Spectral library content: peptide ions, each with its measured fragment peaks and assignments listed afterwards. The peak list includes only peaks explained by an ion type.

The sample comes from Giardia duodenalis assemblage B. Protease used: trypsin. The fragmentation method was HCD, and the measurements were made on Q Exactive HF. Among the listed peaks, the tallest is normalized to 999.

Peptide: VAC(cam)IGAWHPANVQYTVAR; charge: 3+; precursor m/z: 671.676
143.118 : 194 = a2
159.091 : 84 = immonium W
171.113 : 152 = b2
175.119 : 147 = y1
232.075 : 76 = int AC(cam)
246.127 : 251 = int C(cam)I-CO
274.122 : 64 = int C(cam)I
303.148 : 48 = a3
324.145 : 78 = int WH
331.143 : 289 = b3
402.182 : 39 = int AC(cam)IG
446.272 : 49 = y4
452.202 : 141 = int GAWH
501.241 : 63 = b5
559.800 : 110 = y10 2+
609.329 : 126 = y5
619.323 : 61 = y11-H2O 2+
628.330 : 123 = y11 2+
721.370 : 46 = y12 2+
737.384 : 106 = y6
785.398 : 524 = y14 2+
841.936 : 190 = y15 2+
921.953 : 189 = y16 2+
950.506 : 58 = y8
957.473 : 102 = y17 2+
1021.539 : 65 = y9
1101.576 : 49 = y10-NH3
1118.594 : 999 = y10
1255.648 : 103 = y11
Probability: 99%